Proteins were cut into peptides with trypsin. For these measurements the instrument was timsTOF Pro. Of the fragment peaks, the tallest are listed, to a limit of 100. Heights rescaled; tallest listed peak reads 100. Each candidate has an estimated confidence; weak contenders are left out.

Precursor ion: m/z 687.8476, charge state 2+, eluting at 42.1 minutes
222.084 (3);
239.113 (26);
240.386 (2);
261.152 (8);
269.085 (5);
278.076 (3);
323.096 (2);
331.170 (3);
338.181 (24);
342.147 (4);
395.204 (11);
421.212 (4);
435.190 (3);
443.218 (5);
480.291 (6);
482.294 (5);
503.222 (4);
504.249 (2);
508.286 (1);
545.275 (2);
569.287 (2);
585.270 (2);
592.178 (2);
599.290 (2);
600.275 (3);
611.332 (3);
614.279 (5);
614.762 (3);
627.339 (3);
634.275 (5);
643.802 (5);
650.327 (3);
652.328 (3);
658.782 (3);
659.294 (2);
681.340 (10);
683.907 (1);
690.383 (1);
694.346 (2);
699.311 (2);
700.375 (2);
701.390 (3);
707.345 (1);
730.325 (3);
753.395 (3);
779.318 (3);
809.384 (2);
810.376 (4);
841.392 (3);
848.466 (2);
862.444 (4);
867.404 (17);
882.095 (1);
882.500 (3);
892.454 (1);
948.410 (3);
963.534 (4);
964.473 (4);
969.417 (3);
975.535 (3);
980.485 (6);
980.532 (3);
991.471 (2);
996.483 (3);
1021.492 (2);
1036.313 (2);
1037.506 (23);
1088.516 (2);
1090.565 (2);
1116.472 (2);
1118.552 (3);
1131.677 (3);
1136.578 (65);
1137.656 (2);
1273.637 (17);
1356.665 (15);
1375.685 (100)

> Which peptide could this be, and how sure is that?
THVGIGENC(cam)FIK
P(correct): 99%
Other possibilities: none

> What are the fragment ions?
1136.578 = y10 | 239.113 = b2 | 338.181 = b3 | 1037.506 = y9 | 867.404 = y7 | 1273.637 = y11 | 395.204 = b4 | 681.340 = y5 | 480.291 = a5 | 980.485 = y8 | 810.376 = y6 | 1118.552 = y10-H2O | 694.346 = b7 | 508.286 = b5

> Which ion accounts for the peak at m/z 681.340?
The peak at m/z 681.340 belongs to y5, i.e. the last 5 residues (NCFIK), charge 1+.